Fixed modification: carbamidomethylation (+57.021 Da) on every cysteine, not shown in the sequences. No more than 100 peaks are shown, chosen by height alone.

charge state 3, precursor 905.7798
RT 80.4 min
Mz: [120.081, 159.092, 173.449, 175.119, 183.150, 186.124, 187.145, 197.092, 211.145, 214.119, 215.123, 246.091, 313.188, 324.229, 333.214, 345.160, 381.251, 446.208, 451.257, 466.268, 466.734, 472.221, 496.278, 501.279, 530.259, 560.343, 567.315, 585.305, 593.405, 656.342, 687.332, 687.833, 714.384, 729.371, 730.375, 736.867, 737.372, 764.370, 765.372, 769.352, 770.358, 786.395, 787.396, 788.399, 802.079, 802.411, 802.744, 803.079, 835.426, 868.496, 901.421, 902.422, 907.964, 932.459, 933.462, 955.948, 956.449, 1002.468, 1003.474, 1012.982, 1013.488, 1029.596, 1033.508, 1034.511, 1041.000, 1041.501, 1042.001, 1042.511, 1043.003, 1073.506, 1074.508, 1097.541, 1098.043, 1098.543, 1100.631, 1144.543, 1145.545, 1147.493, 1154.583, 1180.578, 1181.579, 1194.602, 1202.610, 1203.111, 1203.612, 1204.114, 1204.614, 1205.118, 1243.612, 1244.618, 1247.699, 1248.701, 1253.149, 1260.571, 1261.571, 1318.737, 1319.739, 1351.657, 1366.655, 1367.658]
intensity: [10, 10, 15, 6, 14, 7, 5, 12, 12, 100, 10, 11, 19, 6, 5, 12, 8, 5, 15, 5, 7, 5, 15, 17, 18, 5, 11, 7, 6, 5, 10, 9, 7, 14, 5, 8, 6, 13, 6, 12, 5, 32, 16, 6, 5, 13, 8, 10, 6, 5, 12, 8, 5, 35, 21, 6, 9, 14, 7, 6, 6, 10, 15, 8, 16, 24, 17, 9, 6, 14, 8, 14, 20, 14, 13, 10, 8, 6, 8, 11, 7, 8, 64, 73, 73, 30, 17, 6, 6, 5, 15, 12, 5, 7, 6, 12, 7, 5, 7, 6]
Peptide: NMVTGAAQMDGAIIVVAATDGPMPQTR
Probability correct: 99%
Close rivals: none found
Mods: none
Mass error: -0.5 ppm
Share of listed intensity explained: 18%
Bond coverage: 14 of 26
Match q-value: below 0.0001
Identified fragments:
* 175.119 = y_1 +R
* 501.279 = y_4 +PQT
* 729.371 = y_6 +PM
* 786.395 = y_7 +G
* 901.421 = y_8 +D
* 1002.468 = y_9 +T
* 1073.506 = y_10 +A
* 1144.543 = y_11 +A
* 1243.612 = y_12 +V
* 246.091 = b_2 +NM
* 345.160 = b_3 +V
* 446.208 = b_4 +T
* 1147.493 = b_12
* 1260.571 = b_13 +I
* 730.375 = y_6 isotope
* 787.396 = y_7 isotope
* 788.399 = y_7 2nd isotope
* 902.422 = y_8 isotope
* 1003.474 = y_9 isotope
* 1074.508 = y_10 isotope
* 1145.545 = y_11 isotope
* 1244.618 = y_12 isotope
* 1261.571 = b_13 isotope
Probably mixed in: VNVPILGIVENMAWFTPAPHPEER [z=3] - b_2 214.119, b_3 313.188, y_4 530.259, y_6 764.370, y_8 932.459, y_9 1033.508, y_10 1180.578, y_11 1366.655

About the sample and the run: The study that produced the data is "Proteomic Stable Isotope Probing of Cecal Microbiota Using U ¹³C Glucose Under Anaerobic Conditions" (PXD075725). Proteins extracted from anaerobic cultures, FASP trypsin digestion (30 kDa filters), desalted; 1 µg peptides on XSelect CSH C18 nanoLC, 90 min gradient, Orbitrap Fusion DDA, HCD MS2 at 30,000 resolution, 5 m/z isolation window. The sample: organism: mouse cecal microbiota; treatment: 100% U-13C glucose labelling; medium: deoxygenated M9 medium with 0.3 g/L sodium thioglycolate; setting: anaerobic incubation. Digestion: trypsin. Fragmentation by HCD; spectra measured on Orbitrap Fusion Lumos.